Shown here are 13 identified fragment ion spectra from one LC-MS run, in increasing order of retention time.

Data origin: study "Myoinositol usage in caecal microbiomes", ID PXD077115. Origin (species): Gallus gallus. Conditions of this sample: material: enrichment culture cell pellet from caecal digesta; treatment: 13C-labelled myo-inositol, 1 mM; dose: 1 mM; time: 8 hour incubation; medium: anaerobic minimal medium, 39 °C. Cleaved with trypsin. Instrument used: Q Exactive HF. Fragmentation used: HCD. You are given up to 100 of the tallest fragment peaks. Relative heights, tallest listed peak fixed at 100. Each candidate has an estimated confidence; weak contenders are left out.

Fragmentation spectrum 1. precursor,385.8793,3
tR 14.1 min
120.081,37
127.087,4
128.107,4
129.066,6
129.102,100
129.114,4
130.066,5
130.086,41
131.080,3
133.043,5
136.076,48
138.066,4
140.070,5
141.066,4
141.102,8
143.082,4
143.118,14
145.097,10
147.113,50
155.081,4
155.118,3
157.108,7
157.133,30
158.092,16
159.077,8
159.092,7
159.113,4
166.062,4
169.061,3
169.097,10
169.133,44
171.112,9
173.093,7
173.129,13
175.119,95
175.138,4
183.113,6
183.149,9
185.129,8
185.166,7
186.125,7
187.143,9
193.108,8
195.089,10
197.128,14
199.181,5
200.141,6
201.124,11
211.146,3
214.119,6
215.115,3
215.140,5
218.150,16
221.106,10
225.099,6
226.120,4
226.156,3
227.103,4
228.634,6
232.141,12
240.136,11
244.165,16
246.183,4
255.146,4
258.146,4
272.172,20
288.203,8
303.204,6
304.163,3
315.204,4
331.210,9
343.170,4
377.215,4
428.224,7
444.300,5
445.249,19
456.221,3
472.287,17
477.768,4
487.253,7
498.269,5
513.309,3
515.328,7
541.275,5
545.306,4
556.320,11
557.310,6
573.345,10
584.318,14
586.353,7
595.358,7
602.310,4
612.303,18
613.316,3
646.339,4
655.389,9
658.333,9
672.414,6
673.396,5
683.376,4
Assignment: DARPTAVNVGR (very strong, 99%)
Matched peaks: imm R 129.114, y1-H2O 157.108, y1-NH3 158.092, a2 159.077, b2-H2O 169.061, y1 175.119, y2-NH3 215.115, y2 232.141, y3 331.210, b3 343.170, y4-NH3 428.224, y4 445.249, b5 541.275, a6 584.318, b6 612.303

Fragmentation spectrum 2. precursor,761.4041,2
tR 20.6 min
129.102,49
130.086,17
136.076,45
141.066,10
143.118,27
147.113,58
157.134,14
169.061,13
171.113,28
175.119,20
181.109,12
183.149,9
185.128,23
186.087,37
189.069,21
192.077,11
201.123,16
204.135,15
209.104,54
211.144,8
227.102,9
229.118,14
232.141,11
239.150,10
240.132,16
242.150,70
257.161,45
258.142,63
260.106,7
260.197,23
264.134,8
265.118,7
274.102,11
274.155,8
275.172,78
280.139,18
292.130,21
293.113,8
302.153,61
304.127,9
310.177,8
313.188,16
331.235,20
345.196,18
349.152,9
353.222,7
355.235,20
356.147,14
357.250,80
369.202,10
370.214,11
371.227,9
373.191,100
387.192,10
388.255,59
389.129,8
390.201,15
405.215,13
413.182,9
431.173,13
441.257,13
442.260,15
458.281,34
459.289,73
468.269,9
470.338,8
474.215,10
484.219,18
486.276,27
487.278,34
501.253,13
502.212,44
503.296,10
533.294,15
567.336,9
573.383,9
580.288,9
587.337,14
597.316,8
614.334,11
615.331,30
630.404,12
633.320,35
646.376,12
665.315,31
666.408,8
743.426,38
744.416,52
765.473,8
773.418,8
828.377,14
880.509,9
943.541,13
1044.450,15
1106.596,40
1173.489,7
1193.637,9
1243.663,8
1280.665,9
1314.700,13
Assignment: AVASSPEDVVVVHGR (strong, 90%)
Matched peaks: a2 143.118, b2 171.113, y1 175.119, y2 232.141, b3 242.150, y3 369.202, y4 468.269, y5 567.336, y11^2+ 597.316, y6 666.408, y7 765.473, y8 880.509, y10 1106.596, y11 1193.637, y12 1280.665

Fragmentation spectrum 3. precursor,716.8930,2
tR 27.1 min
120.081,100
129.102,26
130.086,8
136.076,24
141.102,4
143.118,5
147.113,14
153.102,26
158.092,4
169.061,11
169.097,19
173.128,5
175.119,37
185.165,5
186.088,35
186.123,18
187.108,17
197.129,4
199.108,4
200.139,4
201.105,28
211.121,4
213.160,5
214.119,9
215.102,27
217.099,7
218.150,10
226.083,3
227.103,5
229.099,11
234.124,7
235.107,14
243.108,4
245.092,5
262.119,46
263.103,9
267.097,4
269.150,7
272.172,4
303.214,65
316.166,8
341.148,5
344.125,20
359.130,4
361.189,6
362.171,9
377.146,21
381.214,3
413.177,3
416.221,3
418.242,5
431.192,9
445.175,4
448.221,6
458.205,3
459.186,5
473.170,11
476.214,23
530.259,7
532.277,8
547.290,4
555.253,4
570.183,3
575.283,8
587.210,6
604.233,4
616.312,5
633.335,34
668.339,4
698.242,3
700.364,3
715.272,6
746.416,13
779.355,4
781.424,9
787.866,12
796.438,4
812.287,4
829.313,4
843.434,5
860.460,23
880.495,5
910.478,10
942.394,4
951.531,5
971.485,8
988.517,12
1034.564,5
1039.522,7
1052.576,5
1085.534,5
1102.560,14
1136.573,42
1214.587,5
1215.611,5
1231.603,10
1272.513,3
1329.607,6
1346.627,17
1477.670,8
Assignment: ARPDDLLVATYAK (strong, 90%)
Matched peaks: y1-H2O 129.102, y1-NH3 130.086, imm Y 136.076, y1 147.113, y2-H2O 200.139, b2-NH3 211.121, y2 218.150, y3 381.214, b5 555.253, b6 668.339, b7 781.424, b8 880.495, b9 951.531, b10-H2O 1034.564, b10 1052.576
Probably co-isolated: VDFNVPMDENQNITNDKR, 3+, precursor 717.00. Ions: y1 175.119, b2 215.102, y2 303.214, b3 362.171, y3 418.242, b4 476.214, b5 575.283, y5 633.335, y6 746.416, y7 860.460, y8 988.517, y9 1102.560, y10 1231.603, y11 1346.627, y12 1477.670

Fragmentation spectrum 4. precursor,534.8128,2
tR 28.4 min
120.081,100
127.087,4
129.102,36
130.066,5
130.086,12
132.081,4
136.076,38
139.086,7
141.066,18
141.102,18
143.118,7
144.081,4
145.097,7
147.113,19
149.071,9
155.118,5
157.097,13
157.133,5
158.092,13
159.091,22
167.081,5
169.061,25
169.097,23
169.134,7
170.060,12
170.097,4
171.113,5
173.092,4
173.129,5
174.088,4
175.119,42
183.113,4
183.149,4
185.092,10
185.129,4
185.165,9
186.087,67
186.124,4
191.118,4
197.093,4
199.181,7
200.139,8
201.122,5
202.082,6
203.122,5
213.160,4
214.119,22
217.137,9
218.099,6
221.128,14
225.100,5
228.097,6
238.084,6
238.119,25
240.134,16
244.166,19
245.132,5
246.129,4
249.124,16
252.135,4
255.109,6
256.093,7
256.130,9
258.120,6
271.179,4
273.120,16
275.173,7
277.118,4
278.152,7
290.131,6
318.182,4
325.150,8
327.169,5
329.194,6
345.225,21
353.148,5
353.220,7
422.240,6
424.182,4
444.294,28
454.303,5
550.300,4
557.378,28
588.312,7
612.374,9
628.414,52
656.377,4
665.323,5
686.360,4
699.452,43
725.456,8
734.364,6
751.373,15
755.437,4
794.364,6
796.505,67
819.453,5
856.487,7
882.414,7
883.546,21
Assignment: ANSPAALVGLR (very strong, 99%)
Matched peaks: a2 158.092, b2-NH3 169.061, y1 175.119, b2 186.087, SPA-H2O internal 238.119, PAA internal 240.134, b3-H2O 255.109, b3-NH3 256.093, SPA internal 256.130, y2-NH3 271.179, b3 273.120, SPAA internal 327.169, y3 345.225, b4-NH3 353.148, PAAL internal 353.220, b5-NH3 424.182, y4 444.294, y5 557.378, y6 628.414, y7 699.452, y8 796.505

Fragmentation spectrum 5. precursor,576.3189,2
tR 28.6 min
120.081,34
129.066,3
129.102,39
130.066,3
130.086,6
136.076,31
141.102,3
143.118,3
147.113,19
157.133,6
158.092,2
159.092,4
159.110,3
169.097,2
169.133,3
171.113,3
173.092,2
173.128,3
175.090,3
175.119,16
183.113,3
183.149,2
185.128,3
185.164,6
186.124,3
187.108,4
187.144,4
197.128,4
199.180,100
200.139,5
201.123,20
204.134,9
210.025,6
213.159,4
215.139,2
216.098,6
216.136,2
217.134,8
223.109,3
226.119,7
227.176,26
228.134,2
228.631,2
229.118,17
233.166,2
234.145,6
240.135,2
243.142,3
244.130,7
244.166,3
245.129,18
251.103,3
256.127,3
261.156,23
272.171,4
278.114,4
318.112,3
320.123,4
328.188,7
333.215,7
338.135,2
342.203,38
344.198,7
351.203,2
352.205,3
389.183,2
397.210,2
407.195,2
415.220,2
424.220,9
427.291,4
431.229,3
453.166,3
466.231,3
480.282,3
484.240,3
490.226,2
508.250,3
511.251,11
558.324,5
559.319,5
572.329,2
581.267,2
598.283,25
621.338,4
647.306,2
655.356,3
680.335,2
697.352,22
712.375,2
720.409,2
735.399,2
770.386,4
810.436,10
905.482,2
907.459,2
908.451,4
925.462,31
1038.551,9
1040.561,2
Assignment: ILDIVSSYNK (very strong, 99%)
Matched peaks: y1-H2O 129.102, y1-NH3 130.086, imm Y 136.076, y1 147.113, VS-H2O internal 169.097, IV-CO internal 185.164, VS internal 187.108, a2 199.180, LD-CO internal 201.123, IV internal 213.159, SY-CO internal 223.109, b2 227.176, LD internal 229.118, y2-NH3 244.130, SY internal 251.103, y2 261.156, YN internal 278.114, SSY-H2O internal 320.123, DIV internal 328.188, SSY internal 338.135, b3 342.203, y7-NH3^2+ 397.210, y3-NH3 407.195, DIVS internal 415.220, y3 424.220, y4 511.251, y5 598.283, y6 697.352, y7 810.436, y8-H2O 907.459, y8 925.462, y9 1038.551

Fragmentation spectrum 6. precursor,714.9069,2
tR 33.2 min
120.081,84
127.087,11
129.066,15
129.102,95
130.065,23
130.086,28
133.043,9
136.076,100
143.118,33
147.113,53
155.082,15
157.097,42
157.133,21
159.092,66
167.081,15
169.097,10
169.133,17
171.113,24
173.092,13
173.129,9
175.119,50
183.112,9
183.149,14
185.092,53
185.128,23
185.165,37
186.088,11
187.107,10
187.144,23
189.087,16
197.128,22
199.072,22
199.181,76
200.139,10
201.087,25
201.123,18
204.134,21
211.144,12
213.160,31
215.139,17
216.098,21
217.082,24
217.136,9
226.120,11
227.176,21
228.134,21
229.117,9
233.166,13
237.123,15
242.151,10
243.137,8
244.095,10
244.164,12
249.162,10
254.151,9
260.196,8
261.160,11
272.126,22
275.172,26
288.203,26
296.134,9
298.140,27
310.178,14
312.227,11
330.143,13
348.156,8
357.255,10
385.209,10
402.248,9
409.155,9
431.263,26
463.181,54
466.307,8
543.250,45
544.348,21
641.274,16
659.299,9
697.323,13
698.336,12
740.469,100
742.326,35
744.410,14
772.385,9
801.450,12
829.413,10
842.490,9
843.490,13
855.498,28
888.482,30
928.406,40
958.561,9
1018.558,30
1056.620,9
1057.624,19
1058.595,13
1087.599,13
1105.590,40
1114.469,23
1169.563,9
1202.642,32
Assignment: IIPSYDPVLGVAGK (very strong, 99%)
Matched peaks: y1-H2O 129.102, y1-NH3 130.086, imm Y 136.076, y1 147.113, y2-NH3 187.107, a2 199.181, y2 204.134, b2 227.176, GVA internal 228.134, y3 275.172, PSY-H2O internal 330.143, PSY internal 348.156, y5 431.263, PSYD internal 463.181, y6 544.348, y8 740.469, y9 855.498, y10 1018.558, y11 1105.590, y12 1202.642

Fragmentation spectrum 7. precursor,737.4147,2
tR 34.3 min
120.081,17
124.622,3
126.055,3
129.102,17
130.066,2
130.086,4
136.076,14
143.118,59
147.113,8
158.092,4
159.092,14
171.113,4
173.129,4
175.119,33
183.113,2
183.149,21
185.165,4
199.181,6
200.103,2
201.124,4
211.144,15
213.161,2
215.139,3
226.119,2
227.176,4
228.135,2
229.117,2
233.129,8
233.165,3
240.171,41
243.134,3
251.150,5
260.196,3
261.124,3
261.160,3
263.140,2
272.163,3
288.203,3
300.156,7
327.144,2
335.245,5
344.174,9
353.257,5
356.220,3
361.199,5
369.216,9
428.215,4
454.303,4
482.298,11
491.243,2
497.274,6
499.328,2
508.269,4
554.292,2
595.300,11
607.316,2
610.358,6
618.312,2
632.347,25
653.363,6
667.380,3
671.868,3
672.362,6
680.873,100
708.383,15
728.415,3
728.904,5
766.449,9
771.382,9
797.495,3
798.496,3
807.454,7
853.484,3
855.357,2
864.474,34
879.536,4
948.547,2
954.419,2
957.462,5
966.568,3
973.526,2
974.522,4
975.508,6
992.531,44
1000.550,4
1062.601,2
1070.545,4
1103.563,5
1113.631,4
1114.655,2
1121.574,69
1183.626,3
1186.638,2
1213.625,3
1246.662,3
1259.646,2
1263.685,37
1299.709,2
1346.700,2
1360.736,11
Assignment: IPKEQGIISFWR (very strong, 99%)
Matched peaks: imm F 120.081, GI-CO internal 143.118, y1-NH3 158.092, imm W 159.092, GI internal 171.113, IS-CO internal 173.129, y1 175.119, IS-H2O internal 183.113, a2 183.149, II-CO internal 199.181, IS internal 201.124, b2 211.144, II internal 227.176, y2-NH3 344.174, y2 361.199, EQGI internal 428.215, y3-NH3 491.243, y3 508.269, y4 595.300, y10^2+ 632.347, b6 653.363, y11-H2O^2+ 671.868, y11-NH3^2+ 672.362, y11^2+ 680.873, y5 708.383, precursor-H2O^2+ 728.415, precursor-NH3^2+ 728.904, b7 766.449, b8 879.536, b9-H2O 948.547, b9 966.568, b10 1113.631, y10-NH3 1246.662, y10 1263.685, b11 1299.709, y11 1360.736

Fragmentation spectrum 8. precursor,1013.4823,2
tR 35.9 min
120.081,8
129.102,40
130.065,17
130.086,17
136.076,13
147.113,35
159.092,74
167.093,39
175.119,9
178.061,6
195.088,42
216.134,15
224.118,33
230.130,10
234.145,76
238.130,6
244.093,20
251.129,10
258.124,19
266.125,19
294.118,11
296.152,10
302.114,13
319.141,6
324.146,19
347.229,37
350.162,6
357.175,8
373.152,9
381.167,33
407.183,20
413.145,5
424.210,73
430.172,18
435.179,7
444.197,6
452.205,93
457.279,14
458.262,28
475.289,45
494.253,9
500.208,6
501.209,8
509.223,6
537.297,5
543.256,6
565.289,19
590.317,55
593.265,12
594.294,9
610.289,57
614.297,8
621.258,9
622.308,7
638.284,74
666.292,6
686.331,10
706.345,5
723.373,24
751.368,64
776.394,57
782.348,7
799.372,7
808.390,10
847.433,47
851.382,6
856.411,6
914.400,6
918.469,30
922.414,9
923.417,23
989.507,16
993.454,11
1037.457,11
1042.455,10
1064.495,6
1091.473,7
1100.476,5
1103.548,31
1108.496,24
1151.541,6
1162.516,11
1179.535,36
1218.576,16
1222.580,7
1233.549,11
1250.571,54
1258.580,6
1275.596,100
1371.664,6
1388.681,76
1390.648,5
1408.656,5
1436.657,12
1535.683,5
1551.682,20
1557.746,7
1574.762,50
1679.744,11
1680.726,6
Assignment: WAGHWLGDNAAAWDQLSK (very strong, 99%)
Matched peaks: y1-H2O 129.102, y1-NH3 130.086, y1 147.113, imm W 159.092, GH-CO internal 167.093, GH internal 195.088, y2-H2O 216.134, a2 230.130, y2 234.145, DQ internal 244.093, b2 258.124, AGH internal 266.125, HW-CO internal 296.152, WD internal 302.114, HW internal 324.146, y3 347.229, DQL internal 357.175, AWD internal 373.152, GHW internal 381.167, a4 424.210, WDQ internal 430.172, b4 452.205, y4-H2O 457.279, y4-NH3 458.262, y4 475.289, GHWL internal 494.253, AWDQ internal 501.209, WDQL internal 543.256, y5 590.317, a5 610.289, b5 638.284, y13-NH3^2+ 686.331, a6 723.373, b6 751.368, y6 776.394, b7 808.390, y7 847.433, y15^2+ 856.411, y8 918.469, b8 923.417, y9 989.507, b9 1037.457, b10-NH3 1091.473, y10 1103.548, b10 1108.496, a11 1151.541, b11-NH3 1162.516, b11 1179.535, y11 1218.576, a12 1222.580, b12-NH3 1233.549, b12 1250.571, y12-NH3 1258.580, y12 1275.596, y13-NH3 1371.664, y13 1388.681, a13 1408.656, b13 1436.657, b14 1551.682, y14-NH3 1557.746, y14 1574.762, b15 1679.744

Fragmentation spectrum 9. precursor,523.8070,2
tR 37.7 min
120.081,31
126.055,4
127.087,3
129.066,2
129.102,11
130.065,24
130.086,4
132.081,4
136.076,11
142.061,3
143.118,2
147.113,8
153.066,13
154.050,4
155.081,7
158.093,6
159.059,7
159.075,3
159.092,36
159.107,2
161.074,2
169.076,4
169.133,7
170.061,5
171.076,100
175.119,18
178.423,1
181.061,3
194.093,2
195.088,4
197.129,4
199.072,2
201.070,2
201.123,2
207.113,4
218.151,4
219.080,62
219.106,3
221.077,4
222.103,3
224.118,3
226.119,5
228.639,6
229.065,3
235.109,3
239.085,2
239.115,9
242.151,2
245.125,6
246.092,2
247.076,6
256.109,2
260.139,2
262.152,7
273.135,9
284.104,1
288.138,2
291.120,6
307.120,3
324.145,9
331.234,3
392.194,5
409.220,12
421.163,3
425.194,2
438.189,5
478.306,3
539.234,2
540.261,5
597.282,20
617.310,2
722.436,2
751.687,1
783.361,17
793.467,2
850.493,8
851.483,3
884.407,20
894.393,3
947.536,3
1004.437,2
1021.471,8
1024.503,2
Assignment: VPGALMFLAK (strong, 90%)
Matched peaks: imm F 120.081, y1-H2O 129.102, y1-NH3 130.086, y1 147.113, a2 169.133, b2 197.129, y2-NH3 201.123, y2 218.151, y3 331.234, y4 478.306, y6 722.436, y7 793.467, y8 850.493, y9 947.536
Probably co-isolated: DMNWHTWGMFSR, 3+, precursor 523.22. Ions: y1 175.119, b2 247.076, y2 262.152, y3 409.220, y4 540.261, y5 597.282, y6 783.361, y7 884.407, y8 1021.471

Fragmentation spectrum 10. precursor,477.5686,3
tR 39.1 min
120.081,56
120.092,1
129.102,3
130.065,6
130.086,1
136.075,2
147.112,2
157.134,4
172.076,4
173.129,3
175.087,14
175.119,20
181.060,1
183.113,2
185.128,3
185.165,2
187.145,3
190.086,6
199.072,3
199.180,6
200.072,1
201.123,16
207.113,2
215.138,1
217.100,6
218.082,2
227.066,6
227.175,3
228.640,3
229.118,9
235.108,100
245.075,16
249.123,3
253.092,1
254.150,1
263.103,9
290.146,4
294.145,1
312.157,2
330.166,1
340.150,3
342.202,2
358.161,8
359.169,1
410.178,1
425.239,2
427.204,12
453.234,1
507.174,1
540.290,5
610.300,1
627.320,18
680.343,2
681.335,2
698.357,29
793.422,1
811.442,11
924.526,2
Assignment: DFEDLLASIHDR (very strong, 99%)
Matched peaks: imm F 120.081, LA-CO internal 157.134, SI-CO internal 173.129, y1 175.119, SI-H2O internal 183.113, LA internal 185.128, LL-CO internal 199.180, SI internal 201.123, ED-H2O internal 227.066, LL internal 227.175, DL internal 229.118, a2 235.108, ED internal 245.075, HD internal 253.092, b2 263.103, y2 290.146, EDL-H2O internal 340.150, DLL internal 342.202, EDL internal 358.161, y3-NH3 410.178, y3 427.204, b4 507.174, y4 540.290, y5-NH3 610.300, y5 627.320, y6-H2O 680.343, y6-NH3 681.335, y6 698.357, y7 811.442, y8 924.526

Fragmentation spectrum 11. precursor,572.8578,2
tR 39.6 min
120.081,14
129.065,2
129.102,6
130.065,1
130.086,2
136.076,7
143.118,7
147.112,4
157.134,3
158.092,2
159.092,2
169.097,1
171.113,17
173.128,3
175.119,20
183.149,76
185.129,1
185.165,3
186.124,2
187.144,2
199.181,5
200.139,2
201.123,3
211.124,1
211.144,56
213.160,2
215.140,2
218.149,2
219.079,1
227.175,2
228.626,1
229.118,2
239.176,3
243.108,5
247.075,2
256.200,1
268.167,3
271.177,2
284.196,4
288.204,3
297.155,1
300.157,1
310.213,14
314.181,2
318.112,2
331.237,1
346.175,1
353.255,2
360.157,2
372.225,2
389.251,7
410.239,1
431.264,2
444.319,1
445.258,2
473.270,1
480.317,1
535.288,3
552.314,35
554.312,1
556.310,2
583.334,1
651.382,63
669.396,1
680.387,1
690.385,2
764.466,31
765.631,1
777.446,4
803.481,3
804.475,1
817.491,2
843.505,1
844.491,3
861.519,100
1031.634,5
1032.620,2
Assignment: LGIPLVYTIR (very strong, 99%)
Matched peaks: imm Y 136.076, a2 143.118, y1-NH3 158.092, b2 171.113, y1 175.119, IP-CO internal 183.149, LV-CO internal 185.165, TI-CO internal 187.144, IP internal 211.144, LV internal 213.160, TI internal 215.140, a3 256.200, GIP internal 268.167, y2-NH3 271.177, b3 284.196, y2 288.204, PLV internal 310.213, y3-NH3 372.225, y3 389.251, y7^2+ 431.264, y4-NH3 535.288, y4 552.314, y5 651.382, y6 764.466, y7-H2O 843.505, y7-NH3 844.491, y7 861.519, y9 1031.634

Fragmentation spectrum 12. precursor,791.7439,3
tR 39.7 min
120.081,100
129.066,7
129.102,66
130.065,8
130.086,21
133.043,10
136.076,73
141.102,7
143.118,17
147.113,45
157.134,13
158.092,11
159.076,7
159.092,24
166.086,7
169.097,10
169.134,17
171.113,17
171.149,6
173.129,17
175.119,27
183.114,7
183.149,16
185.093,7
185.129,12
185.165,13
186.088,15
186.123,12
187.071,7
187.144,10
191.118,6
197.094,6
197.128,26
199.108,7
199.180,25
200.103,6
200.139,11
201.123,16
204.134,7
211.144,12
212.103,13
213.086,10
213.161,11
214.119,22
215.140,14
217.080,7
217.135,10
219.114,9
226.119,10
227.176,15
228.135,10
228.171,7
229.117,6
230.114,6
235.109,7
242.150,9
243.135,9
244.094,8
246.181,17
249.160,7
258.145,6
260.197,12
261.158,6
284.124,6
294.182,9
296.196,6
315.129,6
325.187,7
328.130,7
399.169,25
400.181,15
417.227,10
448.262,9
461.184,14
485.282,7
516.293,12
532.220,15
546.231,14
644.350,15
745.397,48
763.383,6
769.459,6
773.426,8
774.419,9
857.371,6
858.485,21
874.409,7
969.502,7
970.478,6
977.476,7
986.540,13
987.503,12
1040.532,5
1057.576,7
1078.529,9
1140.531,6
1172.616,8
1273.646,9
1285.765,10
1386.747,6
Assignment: NAGDFLQAGILTDAQITQVNQR (very strong, 99%)
Matched peaks: imm F 120.081, a2 158.092, y1 175.119, b2 186.088, AGI internal 242.150, AGD internal 244.094, DAQ internal 315.129, y3 417.227, y4 516.293, y5 644.350, y6 745.397, b9-NH3 857.371, y7 858.485, b9 874.409, y8-NH3 969.502, b10-NH3 970.478, y8 986.540, b10 987.503, y9-NH3 1040.532, y9 1057.576, y10 1172.616, y11 1273.646, y12 1386.747

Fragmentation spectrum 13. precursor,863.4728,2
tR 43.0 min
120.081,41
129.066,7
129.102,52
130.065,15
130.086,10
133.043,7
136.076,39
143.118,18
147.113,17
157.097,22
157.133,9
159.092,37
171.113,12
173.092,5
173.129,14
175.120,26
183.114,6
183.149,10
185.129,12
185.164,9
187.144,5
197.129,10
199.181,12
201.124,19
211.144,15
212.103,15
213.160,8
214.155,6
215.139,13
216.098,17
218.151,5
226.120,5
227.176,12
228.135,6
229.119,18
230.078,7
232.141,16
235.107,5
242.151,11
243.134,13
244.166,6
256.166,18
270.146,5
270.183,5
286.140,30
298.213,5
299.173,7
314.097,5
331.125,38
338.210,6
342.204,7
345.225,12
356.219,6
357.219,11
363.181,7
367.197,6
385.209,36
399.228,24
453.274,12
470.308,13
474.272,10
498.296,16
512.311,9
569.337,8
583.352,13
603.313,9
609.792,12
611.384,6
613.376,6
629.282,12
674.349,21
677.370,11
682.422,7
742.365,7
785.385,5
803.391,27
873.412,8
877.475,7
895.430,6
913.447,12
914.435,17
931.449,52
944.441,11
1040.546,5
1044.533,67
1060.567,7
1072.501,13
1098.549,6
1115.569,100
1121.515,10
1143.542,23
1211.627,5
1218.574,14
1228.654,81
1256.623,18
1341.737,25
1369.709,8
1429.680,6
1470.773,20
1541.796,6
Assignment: VGVEILALQEAEELGR (very strong, 99%)
Matched peaks: a2 129.102, LG-CO internal 143.118, b2 157.097, LA-CO internal 157.133, LG internal 171.113, y1 175.120, LA internal 185.129, IL-CO internal 199.181, VE-CO internal 201.124, LQ-CO internal 214.155, EI-CO internal 215.139, IL internal 227.176, VE internal 229.119, y2 232.141, LQ internal 242.151, EI internal 243.134, b3 256.166, GVE internal 286.140, ILA internal 298.213, EIL-H2O internal 338.210, VEI internal 342.204, y3 345.225, EIL internal 356.219, b4-H2O 367.197, b4 385.209, GVEI internal 399.228, y4 474.272, b5 498.296, y5 603.313, b6 611.384, y6 674.349, y7-H2O 785.385, y7 803.391, y8-H2O 913.447, y8 931.449, y9 1044.533, y10-NH3 1098.549, y10 1115.569, y11-NH3 1211.627, y11 1228.654, y12 1341.737, y13 1470.773
Probably co-isolated: TNDIAGDGTTTATLLAQAMIHEGMR, 3+, precursor 863.42. Ions: b2 216.098, b3 331.125, y3 363.181, y5 629.282, y6 742.365, y7 873.412, y8 944.441, y9 1072.501, y10 1143.542, y11 1256.623, y12 1369.709, y14 1541.796